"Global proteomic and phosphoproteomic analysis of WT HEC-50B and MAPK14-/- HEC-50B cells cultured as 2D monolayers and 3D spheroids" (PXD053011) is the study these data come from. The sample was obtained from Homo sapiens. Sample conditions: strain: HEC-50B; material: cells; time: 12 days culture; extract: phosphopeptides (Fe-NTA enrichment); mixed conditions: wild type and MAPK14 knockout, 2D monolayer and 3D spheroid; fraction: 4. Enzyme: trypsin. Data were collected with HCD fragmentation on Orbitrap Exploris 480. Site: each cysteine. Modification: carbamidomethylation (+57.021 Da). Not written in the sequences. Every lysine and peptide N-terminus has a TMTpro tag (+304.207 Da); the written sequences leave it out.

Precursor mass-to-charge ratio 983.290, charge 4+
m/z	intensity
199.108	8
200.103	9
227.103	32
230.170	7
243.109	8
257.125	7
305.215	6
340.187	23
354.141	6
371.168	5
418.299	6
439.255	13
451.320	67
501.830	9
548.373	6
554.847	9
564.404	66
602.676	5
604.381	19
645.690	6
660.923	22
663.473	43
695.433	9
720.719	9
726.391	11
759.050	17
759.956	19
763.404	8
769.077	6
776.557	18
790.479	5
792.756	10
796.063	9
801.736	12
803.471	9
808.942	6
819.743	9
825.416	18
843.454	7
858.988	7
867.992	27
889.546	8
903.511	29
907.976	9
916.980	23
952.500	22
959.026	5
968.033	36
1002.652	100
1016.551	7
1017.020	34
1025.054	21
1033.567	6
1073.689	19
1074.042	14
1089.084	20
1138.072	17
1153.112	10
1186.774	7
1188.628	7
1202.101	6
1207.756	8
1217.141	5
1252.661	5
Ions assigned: y_6 at 1002.652, y_1 at 451.320, y_2 at 564.404, y_3 at 663.473, b_12-H3PO4^2 at 968.033, b_12^2 at 1017.020, int PE at 227.103, b_11-H3PO4^2 at 903.511, b_10-H3PO4^2 at 867.992, b_10^2 at 916.980, int PEI at 340.187, b_6^2 at 660.923, b_11^2 at 952.500, b_13-H3PO4^2 at 1025.054, b_14-H3PO4^2 at 1089.084, b_5^2 at 604.381, b_8-H3PO4^2 at 759.956, y_7 at 1073.689, y_4 at 776.557, b_14^2 at 1138.072, b_13^2 at 1074.042, int PEIV at 439.255, b_15-H3PO4^2 at 1153.112, b_10-H2O^2 at 907.976, int QA at 200.103, b_4^2 at 554.847, y_6^2 at 501.830, b_7-H3PO4^2 at 695.433, b_9-H3PO4^2 at 803.471, int PE-CO at 199.108, b_5 at 1207.756, int NQ at 243.109, int QQ at 257.125, b_9-H2O^2 at 843.454, y_8 at 1186.774, b_16-H3PO4^2 at 1188.628, b_1 at 418.299, b_8^2 at 808.942, cleaved tag at 305.215, b_15^2 at 1202.101, b_17-H3PO4^2 at 1217.141, int NQQ at 371.168, b_18-H3PO4^2 at 1252.661
Ranking:
  IKEEVLS[Phospho]ESEAENQQAGAAALAPEIVIK, 99%
Formula: C151[13C]21H289N36[15N]6O58P
Calculated monoisotopic mass: 3929.1220 Da
Backbone bonds with an ion: 18 of 27
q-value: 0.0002
Organism: Homo sapiens
Observed mass: 3929.131 Da
Residues the ladder does not order: K2-E4, S7-E8, S9-E10, A16-A20, P23-E24